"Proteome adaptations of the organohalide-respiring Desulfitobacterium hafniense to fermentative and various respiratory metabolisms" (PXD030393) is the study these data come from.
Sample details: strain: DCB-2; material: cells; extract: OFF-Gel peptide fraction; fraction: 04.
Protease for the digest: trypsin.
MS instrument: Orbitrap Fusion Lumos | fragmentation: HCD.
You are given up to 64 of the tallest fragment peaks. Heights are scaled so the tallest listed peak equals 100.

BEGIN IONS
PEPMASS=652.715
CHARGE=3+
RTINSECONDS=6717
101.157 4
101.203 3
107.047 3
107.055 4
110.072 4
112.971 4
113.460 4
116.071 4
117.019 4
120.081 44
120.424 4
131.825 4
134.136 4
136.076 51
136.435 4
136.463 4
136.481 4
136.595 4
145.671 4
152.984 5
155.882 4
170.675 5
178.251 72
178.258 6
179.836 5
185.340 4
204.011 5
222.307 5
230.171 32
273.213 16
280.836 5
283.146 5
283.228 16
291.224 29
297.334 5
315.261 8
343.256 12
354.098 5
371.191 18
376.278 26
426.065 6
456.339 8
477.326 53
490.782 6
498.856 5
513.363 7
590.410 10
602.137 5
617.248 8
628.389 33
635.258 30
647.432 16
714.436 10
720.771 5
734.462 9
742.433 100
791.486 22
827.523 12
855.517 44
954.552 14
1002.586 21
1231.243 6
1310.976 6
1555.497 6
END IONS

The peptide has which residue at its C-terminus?
The residue is lysine (K).

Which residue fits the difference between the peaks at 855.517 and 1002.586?
Gap of 147.069 observed, consistent with residue mass 147.068 for phenylalanine (F).

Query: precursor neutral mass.
1955.123 Da, where the mass equals 3 times (m/z − 1.00728).

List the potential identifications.
[TMT6plex]-ILGDNIFYGSGLTK[TMT6plex]
Chance of being right: 99%

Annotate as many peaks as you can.
- 742.43: b5
- 477.33: y2
- 136.08: imm. Y
- 120.08: imm. F
- 855.52: b6
- 628.39: b4
- 230.17: whole tag
- 376.28: y1
- 791.49: y6
- 1002.59: b7
- 647.43: y4
- 954.55: y7
- 827.52: a6
- 343.26: b1
- 714.44: a5
- 590.41: y3
- 734.46: y5
- 456.34: b2
- 315.26: a1
- 513.36: b3